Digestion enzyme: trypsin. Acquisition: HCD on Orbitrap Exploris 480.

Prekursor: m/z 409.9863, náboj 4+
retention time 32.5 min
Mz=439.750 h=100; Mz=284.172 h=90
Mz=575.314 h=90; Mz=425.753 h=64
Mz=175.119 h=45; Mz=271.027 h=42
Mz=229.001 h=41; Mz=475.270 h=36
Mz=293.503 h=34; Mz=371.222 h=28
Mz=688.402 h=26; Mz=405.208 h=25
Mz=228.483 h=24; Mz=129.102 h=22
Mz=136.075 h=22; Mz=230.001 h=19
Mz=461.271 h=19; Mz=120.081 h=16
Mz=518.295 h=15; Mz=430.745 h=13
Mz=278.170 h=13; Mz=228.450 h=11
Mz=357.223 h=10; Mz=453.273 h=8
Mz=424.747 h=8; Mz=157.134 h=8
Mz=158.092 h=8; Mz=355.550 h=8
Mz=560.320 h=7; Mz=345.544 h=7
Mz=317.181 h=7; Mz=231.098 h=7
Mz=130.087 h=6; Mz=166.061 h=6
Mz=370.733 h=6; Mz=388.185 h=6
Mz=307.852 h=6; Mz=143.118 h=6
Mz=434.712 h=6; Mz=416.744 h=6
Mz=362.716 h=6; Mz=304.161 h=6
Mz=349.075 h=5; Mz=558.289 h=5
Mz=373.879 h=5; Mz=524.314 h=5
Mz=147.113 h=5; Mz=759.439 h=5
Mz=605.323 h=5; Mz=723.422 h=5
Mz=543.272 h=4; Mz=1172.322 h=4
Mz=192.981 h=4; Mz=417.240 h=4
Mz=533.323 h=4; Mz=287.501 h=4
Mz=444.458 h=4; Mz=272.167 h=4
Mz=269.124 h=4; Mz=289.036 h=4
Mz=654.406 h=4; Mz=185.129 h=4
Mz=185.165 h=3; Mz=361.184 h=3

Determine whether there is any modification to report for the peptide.
Modifications to report: none.

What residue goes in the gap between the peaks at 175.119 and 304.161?
The separation is 129.042, consistent with glutamate (E) at residue mass 129.043.

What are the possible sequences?
RRIEVSHALGLTER
Confidence in the match: confident, 99%

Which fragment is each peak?
157.134 is internal AL-CO, 158.092 is y1-NH3, 175.119 is y1, 185.129 is internal AL, 231.098 is internal TE, 278.170 is b4^2, 293.503 is b7^3, 304.161 is y2, 317.181 is b8^3, 371.222 is b6^2, 373.879 is b10^3, 388.185 is y3-NH3, 405.208 is y3, 430.745 is b7-H2O^2, 439.750 is b7^2, 475.270 is b8^2, 518.295 is y4, 558.289 is y5-NH3, 560.320 is b10^2, 575.314 is y5, 654.406 is b5, 688.402 is y6, 723.422 is b6-H2O, 759.439 is y7

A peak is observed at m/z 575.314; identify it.
The m/z 575.314 peak is y5, meaning the last 5 residues (GLTER), charge 1+.

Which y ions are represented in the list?
y1, y2, y3, y4, y5, y6 and y7.

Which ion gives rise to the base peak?
m/z 439.750 is identified as b7^2, representing the first 7 residues (RRIEVSH), charge 2+.

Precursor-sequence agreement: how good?
Using the theoretical m/z of 409.9865, one obtains an error of -0.5 ppm.